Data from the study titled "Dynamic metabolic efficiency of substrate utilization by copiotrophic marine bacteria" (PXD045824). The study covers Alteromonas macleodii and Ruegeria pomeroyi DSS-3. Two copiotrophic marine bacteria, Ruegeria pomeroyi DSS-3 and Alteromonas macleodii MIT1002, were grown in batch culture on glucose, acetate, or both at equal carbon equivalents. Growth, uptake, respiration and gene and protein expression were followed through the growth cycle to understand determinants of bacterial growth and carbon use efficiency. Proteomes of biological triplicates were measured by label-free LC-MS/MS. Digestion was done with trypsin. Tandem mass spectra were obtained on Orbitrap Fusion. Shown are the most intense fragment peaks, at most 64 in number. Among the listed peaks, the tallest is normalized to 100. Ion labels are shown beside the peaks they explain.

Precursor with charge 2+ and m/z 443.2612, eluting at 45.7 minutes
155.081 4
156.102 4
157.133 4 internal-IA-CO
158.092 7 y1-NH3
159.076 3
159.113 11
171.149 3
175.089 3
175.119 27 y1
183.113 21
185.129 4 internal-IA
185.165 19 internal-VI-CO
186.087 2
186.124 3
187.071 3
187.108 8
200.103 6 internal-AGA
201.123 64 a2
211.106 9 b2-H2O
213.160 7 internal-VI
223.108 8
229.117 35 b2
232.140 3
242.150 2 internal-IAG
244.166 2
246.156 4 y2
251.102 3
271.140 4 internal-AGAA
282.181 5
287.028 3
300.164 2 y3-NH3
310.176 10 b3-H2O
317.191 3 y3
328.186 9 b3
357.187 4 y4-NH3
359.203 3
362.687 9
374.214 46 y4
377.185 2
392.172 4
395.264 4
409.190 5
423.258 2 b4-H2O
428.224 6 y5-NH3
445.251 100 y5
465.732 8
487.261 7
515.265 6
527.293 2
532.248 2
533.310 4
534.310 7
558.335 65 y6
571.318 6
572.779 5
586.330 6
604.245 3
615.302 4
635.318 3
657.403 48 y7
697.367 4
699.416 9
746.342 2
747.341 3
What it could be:
  EVVIAGAAR (99%)
Modifications: none; Elemental formula: C38H68N12O12; Precursor mass error: -0.1 ppm; Bonds covered: 7 of 8; Protein: Acetyl-CoA C-acetyltransferase (SPO3408, Q5LN04); Taxon: Ruegeria pomeroyi; Order not fixed by the main ion series: E1-V2